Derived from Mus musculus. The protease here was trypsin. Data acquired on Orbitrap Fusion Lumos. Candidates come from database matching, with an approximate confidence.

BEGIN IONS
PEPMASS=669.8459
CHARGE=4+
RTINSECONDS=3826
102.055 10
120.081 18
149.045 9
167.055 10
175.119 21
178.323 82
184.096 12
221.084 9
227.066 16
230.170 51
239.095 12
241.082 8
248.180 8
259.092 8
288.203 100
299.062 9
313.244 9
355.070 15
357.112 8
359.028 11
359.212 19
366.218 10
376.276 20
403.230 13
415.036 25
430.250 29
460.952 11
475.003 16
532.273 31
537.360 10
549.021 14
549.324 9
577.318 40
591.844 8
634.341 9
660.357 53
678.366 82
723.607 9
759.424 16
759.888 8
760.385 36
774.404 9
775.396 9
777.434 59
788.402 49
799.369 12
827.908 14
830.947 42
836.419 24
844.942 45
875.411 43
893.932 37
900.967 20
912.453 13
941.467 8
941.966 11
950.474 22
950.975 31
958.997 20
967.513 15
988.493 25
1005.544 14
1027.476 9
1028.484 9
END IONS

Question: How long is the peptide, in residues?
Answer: It has 20 residues.

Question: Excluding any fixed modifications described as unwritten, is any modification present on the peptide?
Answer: Yes, it bears a TMT 6/10/11-plex tag on the N-terminus and succinylation on K16.

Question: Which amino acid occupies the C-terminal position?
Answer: The residue is arginine (R).

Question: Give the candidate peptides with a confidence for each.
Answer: (+229.16)-EAFTVIDQNRDGIIDK(+100.02)EDLR, fairly confident

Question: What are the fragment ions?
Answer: 175.119 y(1) | 288.203 y(2) | 403.230 y(3) | 532.273 y(4) | 760.385 y(5) | 875.411 y(6) | 988.493 y(7) | 836.419 y(13)²⁺ | 893.932 y(14)²⁺ | 950.474 y(15)²⁺ | 359.212 b(1) | 430.250 b(2) | 577.318 b(3) | 678.366 b(4) | 777.434 b(5) | 1005.544 b(7) | 759.888 b(11)²⁺ | 788.402 b(12)²⁺ | 844.942 b(13)²⁺ | 958.997 b(15)²⁺ | 827.908 y(13)-NH3²⁺ | 941.467 y(15)-H2O²⁺ | 941.966 y(15)-NH3²⁺ | 660.357 b(4)-H2O | 759.424 b(5)-H2O | 549.324 a(3) | 102.055 immonium E | 120.081 immonium F | 230.170 intact tag | 950.975 y(15)²⁺ 13C

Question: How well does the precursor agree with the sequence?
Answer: The expected m/z is 669.8474, making the error -2.3 ppm.